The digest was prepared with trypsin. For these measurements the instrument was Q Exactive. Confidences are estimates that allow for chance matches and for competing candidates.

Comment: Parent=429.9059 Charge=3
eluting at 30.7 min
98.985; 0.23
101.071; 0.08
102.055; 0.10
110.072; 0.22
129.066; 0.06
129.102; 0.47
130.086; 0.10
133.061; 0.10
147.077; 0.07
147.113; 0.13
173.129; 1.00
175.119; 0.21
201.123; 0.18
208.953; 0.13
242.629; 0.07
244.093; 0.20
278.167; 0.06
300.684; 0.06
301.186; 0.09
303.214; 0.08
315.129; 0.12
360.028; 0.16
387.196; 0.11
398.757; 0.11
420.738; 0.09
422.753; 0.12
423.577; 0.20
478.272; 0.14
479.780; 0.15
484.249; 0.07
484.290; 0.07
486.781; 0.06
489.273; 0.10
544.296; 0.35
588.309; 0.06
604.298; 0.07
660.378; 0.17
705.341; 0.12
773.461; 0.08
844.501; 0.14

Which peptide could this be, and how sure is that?
1. SLDQAINDKKR (0.99)

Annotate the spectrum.
y1: 175.119
y2: 303.214
y5: 660.378
y6: 773.461
y7: 844.501
y7^2: 422.753
y8^2: 486.781
y9^2: 544.296
b2: 201.123
y8-NH3^2: 478.272
b9-H2O^2: 484.249
a2: 173.129
internal DQ: 244.093
internal DQA: 315.129
imm Q: 101.071

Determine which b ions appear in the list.
b2.

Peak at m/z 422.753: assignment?
m/z 422.753 is due to y7^2, that is, the last 7 residues (AINDKKR), charge 2+.

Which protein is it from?
Structural maintenance of chromosomes protein 3 (SMC3, Q9UQE7, Homo sapiens), residues 401 to 411; it is shared, with other genes numbering 1.

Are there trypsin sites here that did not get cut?
2 altogether: after K9 and K10.